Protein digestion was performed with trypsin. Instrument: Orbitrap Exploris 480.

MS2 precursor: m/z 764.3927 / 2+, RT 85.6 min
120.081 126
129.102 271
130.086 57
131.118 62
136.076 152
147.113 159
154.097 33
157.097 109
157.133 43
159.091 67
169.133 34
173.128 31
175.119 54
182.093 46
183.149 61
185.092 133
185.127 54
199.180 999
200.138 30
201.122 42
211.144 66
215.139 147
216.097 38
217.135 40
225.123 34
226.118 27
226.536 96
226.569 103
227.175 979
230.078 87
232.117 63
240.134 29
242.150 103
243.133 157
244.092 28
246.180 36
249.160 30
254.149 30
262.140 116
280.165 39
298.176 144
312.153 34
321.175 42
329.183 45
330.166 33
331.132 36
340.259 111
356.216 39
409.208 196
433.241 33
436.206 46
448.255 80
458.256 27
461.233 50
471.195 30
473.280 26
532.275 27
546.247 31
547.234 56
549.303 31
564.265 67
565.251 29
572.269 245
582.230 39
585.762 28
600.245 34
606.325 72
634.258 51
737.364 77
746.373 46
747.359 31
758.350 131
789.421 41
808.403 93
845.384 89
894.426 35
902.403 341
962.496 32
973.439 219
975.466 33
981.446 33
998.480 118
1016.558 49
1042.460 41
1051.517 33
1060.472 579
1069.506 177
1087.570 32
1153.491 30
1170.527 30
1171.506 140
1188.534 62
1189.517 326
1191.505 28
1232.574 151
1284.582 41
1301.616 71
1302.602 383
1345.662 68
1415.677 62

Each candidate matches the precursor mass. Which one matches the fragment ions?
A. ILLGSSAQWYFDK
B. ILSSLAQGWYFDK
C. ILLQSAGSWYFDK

ILLQSAGSWYFDK (C).

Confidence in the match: 0.99
Interpreted peaks:
- a(2), 199.18
- b(2), 227.18
- y(9), 1060.47
- y(7), 902.40
- y(1)-H2O, 129.10
- y(4), 572.27
- y(8), 973.44
- y(3), 409.21
- y(1), 147.11
- immonium Y, 136.08
- y(10)-NH3, 1171.51
- y(5), 758.35
- immonium F, 120.08
- y(2), 262.14
- b(3), 340.26
- internal LQ, 242.15
- y(6), 845.38
- y(11), 1301.62
- immonium W, 159.09
- y(10), 1188.53
- y(1)-NH3, 130.09
- internal LQS, 329.18
- y(11)-NH3, 1284.58
- y(9)-H2O, 1042.46
- internal QS, 216.10
- y(10)-H2O, 1170.53
- y(10)-H2O++, 585.76